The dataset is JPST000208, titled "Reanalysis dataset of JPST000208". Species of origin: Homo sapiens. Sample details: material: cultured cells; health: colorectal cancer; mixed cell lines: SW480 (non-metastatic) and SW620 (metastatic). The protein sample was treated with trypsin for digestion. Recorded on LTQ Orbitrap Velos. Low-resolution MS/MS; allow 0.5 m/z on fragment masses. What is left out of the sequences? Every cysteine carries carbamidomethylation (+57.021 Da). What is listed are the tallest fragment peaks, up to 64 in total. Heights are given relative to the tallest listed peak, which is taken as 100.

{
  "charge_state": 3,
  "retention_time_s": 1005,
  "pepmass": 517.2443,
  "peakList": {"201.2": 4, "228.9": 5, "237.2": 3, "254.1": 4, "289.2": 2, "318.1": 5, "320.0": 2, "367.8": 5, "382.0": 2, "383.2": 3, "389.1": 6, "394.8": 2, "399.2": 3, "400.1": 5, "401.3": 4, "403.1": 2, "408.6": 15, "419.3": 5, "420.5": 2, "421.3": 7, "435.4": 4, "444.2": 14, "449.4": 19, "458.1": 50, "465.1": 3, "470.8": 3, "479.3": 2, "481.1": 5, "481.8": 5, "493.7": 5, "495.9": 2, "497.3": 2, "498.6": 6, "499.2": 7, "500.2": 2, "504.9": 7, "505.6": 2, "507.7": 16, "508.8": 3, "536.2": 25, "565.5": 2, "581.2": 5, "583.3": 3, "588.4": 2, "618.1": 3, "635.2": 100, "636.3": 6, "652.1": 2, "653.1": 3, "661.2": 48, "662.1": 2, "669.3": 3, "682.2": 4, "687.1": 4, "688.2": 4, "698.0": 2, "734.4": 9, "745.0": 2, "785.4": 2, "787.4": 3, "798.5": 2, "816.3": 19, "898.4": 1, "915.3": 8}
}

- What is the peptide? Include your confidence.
  DICKGGNAVVDGCGK (0.99)

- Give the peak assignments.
  b2 = 228.9, y7²⁺ = 367.8, b3 = 389.1, b8²⁺ = 408.6, b9-H2O²⁺ = 449.4, b9²⁺ = 458.1, b10²⁺ = 507.7, y5 = 536.2, y12²⁺ = 581.2, y6 = 635.2, y6 isotope = 636.3, y13²⁺ = 661.2, y7 = 734.4, b8 = 816.3, b9 = 915.3